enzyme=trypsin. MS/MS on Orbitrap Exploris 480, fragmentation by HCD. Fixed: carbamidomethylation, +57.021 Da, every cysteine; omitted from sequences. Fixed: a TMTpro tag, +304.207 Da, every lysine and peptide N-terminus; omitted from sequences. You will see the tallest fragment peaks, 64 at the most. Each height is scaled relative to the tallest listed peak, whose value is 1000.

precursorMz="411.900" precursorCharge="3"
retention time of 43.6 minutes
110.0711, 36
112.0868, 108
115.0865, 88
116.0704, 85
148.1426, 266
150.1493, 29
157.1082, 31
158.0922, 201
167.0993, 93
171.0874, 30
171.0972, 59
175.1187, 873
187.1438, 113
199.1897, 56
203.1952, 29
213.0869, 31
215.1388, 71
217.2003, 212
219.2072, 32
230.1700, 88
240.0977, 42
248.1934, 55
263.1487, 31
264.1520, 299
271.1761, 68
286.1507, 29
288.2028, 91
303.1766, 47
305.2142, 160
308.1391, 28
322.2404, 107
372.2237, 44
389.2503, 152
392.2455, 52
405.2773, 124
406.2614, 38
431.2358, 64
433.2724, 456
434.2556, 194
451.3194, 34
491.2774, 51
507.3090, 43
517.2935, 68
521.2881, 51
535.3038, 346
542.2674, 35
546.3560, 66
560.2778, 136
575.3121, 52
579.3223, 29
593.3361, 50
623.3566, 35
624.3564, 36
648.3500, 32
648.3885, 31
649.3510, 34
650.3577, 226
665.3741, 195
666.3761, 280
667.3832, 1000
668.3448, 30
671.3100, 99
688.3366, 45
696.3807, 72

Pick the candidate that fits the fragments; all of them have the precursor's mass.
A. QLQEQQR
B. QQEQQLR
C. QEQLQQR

A - QLQEQQR.

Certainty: 0.99
Peaks accounted for: 175.1187 is y(1) | 303.1766 is y(2) | 431.2358 is y(3) | 560.2778 is y(4) | 688.3366 is y(5) | 433.2724 is b(1) | 546.3560 is b(2) | 157.1082 is y(1)-H2O | 158.0922 is y(1)-NH3 | 286.1507 is y(2)-NH3 | 542.2674 is y(4)-H2O | 671.3100 is y(5)-NH3 | 405.2773 is a(1) | 112.0868 is immonium R-NH3 | 305.2142 is tag ion